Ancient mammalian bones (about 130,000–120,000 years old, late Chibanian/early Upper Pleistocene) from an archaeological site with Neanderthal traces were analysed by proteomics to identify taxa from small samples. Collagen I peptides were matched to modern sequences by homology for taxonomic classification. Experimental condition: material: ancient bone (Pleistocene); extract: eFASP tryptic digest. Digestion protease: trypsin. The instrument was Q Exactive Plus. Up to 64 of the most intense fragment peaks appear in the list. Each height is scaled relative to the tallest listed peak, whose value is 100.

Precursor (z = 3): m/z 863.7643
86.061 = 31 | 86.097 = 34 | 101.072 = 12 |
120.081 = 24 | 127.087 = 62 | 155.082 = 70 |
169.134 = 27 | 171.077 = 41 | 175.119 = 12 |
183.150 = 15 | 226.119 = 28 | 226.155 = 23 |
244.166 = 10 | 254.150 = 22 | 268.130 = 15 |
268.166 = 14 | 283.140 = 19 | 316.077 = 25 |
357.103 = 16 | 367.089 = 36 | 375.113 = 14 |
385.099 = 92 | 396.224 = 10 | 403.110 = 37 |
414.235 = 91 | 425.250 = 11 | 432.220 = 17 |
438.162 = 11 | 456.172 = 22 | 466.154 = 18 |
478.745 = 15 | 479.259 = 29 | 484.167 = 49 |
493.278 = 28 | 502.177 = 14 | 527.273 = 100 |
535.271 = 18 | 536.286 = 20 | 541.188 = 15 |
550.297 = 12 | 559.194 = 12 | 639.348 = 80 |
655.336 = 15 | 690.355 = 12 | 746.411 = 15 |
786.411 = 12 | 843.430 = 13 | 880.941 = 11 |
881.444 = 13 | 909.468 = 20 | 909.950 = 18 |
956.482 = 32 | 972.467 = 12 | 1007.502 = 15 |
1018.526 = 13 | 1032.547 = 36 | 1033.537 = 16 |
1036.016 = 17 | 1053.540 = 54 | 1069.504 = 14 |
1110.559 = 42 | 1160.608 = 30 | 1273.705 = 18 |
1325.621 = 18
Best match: unassigned
Measured neutral mass: 2588.271 Da